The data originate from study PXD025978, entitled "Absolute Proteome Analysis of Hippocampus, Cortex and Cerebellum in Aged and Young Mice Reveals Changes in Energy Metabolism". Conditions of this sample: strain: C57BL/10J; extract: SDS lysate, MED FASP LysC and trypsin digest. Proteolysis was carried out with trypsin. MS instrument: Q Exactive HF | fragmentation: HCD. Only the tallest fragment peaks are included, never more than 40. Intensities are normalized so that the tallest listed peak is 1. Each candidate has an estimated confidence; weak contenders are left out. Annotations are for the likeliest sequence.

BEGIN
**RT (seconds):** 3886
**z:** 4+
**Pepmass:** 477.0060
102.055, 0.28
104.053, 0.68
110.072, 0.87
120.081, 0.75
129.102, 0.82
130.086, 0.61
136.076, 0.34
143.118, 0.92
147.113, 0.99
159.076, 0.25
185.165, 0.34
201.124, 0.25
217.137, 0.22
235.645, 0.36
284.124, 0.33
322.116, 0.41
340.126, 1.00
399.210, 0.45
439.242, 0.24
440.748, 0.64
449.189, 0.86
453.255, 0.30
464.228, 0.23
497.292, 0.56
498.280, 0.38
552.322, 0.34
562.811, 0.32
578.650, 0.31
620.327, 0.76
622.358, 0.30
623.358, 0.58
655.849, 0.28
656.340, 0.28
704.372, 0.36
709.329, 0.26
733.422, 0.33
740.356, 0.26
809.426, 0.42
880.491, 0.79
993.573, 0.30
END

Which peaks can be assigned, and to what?
147.113 y1 +K
733.422 y6
880.491 y7 +F
440.748 y7(2+)
993.573 y8 +I
497.292 y8(2+)
562.811 y9(2+) +M
655.849 y11(2+) +AD
704.372 y12(2+) +P
399.210 b3 +NQR
498.280 b4 +V
129.102 y1-H2O
130.086 y1-NH3
284.124 internal PAD
102.055 immonium E
104.053 immonium M
120.081 immonium F

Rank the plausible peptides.
- NQRVPADMIFLRTSEK | 0.99

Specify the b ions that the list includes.
b3 and b4.

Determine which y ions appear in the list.
y1, y6, y7, y8, y9, y11 and y12.

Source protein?
Probable phospholipid-transporting ATPase IIA (Atp9a, O70228), residues 166 to 181.